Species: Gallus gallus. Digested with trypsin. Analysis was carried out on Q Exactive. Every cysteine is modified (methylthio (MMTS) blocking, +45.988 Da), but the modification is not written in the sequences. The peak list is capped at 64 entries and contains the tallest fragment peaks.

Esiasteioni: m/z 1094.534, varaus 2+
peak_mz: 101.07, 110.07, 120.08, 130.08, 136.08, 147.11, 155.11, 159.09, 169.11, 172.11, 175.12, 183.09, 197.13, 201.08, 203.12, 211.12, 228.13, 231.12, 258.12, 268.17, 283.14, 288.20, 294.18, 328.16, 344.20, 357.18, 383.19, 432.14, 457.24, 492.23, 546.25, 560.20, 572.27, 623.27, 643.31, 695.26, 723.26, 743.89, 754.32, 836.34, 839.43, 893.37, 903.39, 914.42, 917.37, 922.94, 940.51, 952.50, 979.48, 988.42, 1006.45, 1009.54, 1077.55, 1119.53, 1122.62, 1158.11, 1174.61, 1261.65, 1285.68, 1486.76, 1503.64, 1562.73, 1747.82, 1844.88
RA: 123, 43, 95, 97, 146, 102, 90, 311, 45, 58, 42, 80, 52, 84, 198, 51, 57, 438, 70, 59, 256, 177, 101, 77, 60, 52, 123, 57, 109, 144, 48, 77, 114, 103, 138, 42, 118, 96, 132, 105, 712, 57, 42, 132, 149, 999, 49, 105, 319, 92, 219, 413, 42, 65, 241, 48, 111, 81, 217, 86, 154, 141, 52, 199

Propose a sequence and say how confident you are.
VMLPGQCQYLGLPVADYFK
Est. probability: 99%
Lower-ranked matches: none in contention

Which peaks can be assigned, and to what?
immonium Q = 101.07; immonium F = 120.08; immonium Y = 136.08; y1 = 147.11; PV internal = 197.13; a2 = 203.12; b2 = 231.12; LPG internal = 268.17; PGQ internal = 283.14; y2 = 294.18; b3 = 344.20; PVAD internal = 383.19; PGQC internal = 432.14; y3 = 457.24; PVADY internal = 546.25; PGQCQ internal = 560.20; y4 = 572.27; y5 = 643.31; PGQCQY internal = 723.26; y7 = 839.43; b8 = 903.39; y16-17(2+) = 914.42; y16(2+) = 922.94; y8 = 952.50; y17(2+) = 979.48; y9 = 1009.54; y10 = 1122.62; y11 = 1285.68; y13 = 1562.73; y15 = 1747.82; y16 = 1844.88